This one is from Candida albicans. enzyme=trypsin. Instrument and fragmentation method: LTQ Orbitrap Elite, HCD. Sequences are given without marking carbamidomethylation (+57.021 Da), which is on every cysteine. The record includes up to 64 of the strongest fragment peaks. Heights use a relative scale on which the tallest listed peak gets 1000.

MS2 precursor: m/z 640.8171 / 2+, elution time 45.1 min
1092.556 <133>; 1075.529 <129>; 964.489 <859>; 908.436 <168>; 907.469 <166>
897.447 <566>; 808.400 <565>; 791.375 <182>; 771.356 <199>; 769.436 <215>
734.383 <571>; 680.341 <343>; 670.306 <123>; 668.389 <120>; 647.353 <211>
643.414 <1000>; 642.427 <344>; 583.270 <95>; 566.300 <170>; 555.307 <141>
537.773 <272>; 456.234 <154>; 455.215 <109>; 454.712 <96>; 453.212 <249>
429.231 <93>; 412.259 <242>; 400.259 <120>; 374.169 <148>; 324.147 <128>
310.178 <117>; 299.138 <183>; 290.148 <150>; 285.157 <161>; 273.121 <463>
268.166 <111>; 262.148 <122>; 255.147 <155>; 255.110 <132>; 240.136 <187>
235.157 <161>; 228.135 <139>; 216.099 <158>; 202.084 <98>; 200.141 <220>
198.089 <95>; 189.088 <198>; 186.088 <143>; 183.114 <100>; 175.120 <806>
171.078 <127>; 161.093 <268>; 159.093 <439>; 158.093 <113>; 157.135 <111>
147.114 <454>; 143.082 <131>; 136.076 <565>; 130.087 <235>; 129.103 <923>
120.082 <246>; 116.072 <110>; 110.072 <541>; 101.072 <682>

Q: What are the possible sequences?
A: TSQGVQNLYDR
Assignment confidence: firm

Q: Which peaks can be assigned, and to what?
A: immonium Q = 101.072 | immonium Y = 136.076 | y1-17 = 158.093 | a2 = 161.093 | b2-18 = 171.078 | y1 = 175.120 | b2 = 189.088 | y2-17 = 273.121 | internal-QGV = 285.157 | y2 = 290.148 | b3-18 = 299.138 | b4 = 374.169 | y3 = 453.212 | y9-18^2 = 537.773 | y4 = 566.300 | y5 = 680.341 | y6-17 = 791.375 | y6 = 808.400 | y7 = 907.469 | y8 = 964.489 | y9-17 = 1075.529 | y9 = 1092.556